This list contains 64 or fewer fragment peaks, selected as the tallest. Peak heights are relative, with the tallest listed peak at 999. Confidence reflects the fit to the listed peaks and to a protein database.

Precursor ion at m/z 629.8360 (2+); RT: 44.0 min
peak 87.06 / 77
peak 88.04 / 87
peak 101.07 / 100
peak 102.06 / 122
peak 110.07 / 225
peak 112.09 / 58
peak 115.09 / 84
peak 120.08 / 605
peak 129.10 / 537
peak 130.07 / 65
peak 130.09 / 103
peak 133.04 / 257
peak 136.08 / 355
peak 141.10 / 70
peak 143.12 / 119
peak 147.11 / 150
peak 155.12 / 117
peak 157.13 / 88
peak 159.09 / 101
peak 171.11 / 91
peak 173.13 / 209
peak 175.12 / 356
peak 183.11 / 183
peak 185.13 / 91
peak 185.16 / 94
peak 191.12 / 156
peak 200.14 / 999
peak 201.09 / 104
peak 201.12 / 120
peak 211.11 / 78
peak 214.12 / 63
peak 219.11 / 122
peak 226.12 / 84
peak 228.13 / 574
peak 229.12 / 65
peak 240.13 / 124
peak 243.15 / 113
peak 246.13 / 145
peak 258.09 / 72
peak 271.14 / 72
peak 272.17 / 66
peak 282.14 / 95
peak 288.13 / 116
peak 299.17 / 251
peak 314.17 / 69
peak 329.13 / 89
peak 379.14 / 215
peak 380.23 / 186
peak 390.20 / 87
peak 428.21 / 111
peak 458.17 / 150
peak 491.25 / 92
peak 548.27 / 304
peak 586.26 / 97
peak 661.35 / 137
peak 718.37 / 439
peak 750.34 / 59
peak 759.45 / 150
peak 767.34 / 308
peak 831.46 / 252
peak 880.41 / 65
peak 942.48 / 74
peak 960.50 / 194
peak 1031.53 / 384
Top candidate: NLAELGIGTNEK [99%]
Chemical formula: C53H91N15O20; Theoretical neutral mass: 1257.6565 Da; Precursor error: +0.8 ppm; Stretches of unproven order: N1-L2, N10-E11
Assigned peaks:
| m/z | ion |
|---|---|
| 147.11 | y1 +K |
| 390.20 | y3 +NE |
| 491.25 | y4 +T |
| 548.27 | y5 +G |
| 661.35 | y6 +I |
| 718.37 | y7 +G |
| 831.46 | y8 +L |
| 960.50 | y9 +E |
| 1031.53 | y10 +A |
| 228.13 | b2 +NL |
| 299.17 | b3 +A |
| 428.21 | b4 +E |
| 129.10 | y1-H2O |
| 130.09 | y1-NH3 |
| 942.48 | y9-H2O |
| 211.11 | b2-NH3 |
| 282.14 | b3-NH3 |
| 87.06 | a1 |
| 200.14 | a2 |
| 314.17 | int LAE |
| 102.06 | immonium E |

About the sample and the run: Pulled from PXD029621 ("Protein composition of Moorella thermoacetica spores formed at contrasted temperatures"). Organism of origin: Moorella thermoacetica ATCC 39073. Sample conditions: strain: ATCC 39073; material: spores; treatment: sporulation at 55 °C; medium: meat liver agar; extract: total spore protein extract. The enzyme used for digestion was trypsin. How were the spectra acquired? On Exactive Plus, using HCD.